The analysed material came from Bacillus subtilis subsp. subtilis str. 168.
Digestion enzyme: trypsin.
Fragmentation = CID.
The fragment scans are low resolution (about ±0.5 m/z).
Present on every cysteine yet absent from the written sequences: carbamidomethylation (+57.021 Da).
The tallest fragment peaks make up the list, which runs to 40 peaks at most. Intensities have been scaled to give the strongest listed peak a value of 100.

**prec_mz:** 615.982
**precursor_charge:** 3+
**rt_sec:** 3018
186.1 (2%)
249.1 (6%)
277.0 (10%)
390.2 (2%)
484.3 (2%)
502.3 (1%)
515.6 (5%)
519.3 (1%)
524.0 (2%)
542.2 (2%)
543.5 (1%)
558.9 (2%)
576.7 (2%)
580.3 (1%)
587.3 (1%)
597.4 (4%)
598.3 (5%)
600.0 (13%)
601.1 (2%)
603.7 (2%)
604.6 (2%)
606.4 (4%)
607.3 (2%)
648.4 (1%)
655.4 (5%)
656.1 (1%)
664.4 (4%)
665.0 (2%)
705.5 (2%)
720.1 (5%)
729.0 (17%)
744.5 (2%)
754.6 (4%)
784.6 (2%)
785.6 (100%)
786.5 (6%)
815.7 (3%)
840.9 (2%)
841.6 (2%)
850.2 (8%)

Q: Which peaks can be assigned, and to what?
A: a2 at 249.1, b2 at 277.0, b3 at 390.2, y13+++ at 524.0, y10++ at 600.0, y11-H2O++ at 655.4, y11++ at 664.4, y12++ at 729.0, y13++ at 785.6, y14-H2O++ at 840.9

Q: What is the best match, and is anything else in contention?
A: FELEEPSLHDIFIEK
Certainty: near certain
Other candidates: n/a

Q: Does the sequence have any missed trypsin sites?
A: No, none.